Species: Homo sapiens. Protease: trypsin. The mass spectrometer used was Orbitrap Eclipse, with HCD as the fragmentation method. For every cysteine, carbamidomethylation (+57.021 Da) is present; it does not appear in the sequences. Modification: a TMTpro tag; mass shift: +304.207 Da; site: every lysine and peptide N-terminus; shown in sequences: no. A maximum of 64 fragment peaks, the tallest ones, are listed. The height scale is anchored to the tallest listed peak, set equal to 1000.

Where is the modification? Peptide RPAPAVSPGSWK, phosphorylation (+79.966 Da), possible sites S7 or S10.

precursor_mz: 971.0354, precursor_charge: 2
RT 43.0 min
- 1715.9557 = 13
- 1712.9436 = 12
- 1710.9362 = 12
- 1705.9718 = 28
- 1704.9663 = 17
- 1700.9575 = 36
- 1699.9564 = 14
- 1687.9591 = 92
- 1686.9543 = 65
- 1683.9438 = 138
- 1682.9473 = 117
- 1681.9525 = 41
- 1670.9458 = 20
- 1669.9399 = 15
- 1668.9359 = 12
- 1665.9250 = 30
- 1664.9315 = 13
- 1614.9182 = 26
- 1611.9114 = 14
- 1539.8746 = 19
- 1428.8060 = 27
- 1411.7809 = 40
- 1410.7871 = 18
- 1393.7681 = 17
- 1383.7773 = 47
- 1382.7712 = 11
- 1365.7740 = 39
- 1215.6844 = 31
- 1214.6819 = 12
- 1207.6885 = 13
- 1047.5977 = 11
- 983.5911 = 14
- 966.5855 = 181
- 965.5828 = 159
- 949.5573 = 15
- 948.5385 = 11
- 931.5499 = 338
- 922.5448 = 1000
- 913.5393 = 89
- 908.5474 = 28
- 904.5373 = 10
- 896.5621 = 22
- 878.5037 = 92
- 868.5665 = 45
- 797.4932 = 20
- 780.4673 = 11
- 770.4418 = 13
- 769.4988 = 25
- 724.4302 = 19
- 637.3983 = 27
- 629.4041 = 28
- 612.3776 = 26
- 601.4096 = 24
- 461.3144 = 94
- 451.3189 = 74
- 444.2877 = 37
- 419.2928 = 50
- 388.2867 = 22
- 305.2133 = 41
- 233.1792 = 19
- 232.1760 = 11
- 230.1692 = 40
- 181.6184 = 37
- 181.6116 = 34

Modification site S7, peptide RPAPAVS[Phospho]PGSWK. There is a fit between y3 at 724.4302 and y5 at 878.5037 and S7, and none between y3 at 724.4302 and y5 at 878.5037 and S10.

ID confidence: 99%
Fragment ions: 451.3189 [y1], 637.3983 [y2], 724.4302 [y3], 878.5037 [y5], 461.3144 [b1], 629.4041 [b3], 797.4932 [b5], 896.5621 [b6], 1214.6819 [y9-H3PO4], 1382.7712 [y11-H3PO4], 612.3776 [b3-NH3], 780.4673 [b5-NH3], 965.5828 [b7-H3PO4], 601.4096 [a3], 769.4988 [a5], 868.5665 [a6], 305.2133 [tag ion], 966.5855 [b7-H3PO4 iso1]